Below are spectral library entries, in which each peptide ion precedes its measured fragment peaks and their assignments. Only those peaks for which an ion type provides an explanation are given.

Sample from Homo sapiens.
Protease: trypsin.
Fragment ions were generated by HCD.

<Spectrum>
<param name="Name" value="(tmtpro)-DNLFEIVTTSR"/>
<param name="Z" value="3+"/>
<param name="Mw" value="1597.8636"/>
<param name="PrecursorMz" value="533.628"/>
<mz_values>112.087 120.080 158.092 173.128 175.119 185.165 201.123 213.160 215.139 243.134 245.124 249.123 262.151 277.118 305.215 346.172 363.198 420.244 446.236 447.219 464.246 506.289 545.303 563.314 619.374 647.369 676.397 766.442 787.429 794.437 805.439 895.483 923.480 952.508</mz_values>
<intensity_values>2 100 5 2 15 4 2 2 4 2 7 4 3 7 2 4 7 12 2 3 30 7 3 32 20 55 24 3 6 14 24 3 20 5</intensity_values>
<annotation>"R-NH3 immonium" "F immonium" "y1-NH3" "int VT-CO" "y1" "int IV-CO" "int VT" "int IV" "int EI-CO" "int EI" "y2-NH3" "int FE-CO" "y2" "int FE" "cleaved tag" "y3-NH3" "y3" "b1" "y4-H2O" "y4-NH3" "y4" "a2" "y5-H2O" "y5" "a3" "b3" "y6" "a4" "y7-H2O" "b4" "y7" "a5" "b5" "y8"</annotation>
</Spectrum>
Probability: 99%